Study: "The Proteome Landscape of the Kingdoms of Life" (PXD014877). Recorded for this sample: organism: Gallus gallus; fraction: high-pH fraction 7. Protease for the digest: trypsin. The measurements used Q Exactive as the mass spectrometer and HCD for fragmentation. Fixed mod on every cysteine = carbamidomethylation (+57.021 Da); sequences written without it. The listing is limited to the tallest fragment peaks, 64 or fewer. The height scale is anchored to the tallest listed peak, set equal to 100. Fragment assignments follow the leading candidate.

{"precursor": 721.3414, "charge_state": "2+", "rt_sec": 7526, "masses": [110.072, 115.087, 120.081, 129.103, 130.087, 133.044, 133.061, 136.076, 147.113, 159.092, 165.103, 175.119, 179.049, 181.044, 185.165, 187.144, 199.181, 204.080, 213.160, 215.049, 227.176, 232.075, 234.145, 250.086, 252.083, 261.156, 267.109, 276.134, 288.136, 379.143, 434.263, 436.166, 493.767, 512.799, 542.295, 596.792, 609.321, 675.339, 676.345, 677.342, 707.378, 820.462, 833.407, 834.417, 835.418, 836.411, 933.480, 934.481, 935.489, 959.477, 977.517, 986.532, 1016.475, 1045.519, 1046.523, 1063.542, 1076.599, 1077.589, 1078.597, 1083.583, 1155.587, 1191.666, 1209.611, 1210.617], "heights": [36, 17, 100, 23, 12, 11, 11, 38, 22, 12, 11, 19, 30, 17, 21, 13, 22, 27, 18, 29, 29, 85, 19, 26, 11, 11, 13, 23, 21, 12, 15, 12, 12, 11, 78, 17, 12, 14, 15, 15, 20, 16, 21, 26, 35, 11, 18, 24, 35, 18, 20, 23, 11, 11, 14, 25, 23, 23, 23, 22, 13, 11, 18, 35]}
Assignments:
y1 +K	147.11
y2 +S	234.15
y4 +SI	434.26
y6 +CL	707.38
y7 +I	820.46
y8 +D	935.49
y9 +Q	1063.54
y10 +F	1210.62
b2 +AC	232.08
b3 +F	379.14
y1-H2O	129.10
y1-NH3	130.09
y9-NH3	1046.52
a2	204.08
int CFQ	436.17
imm. F	120.08
imm. C(cam)	133.04
Sequence: ACFQDICLSISK (prob. 0.99)
Monoisotopic mass: 1440.6741 Da; Error: -4.1 ppm; Bond coverage: 8 of 11; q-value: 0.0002; Neutral mass: 1440.668 Da; Peptide ends: one end was not made by the enzyme; Order not fixed by the main ion series: A1-C2, C7-L8, S9-I10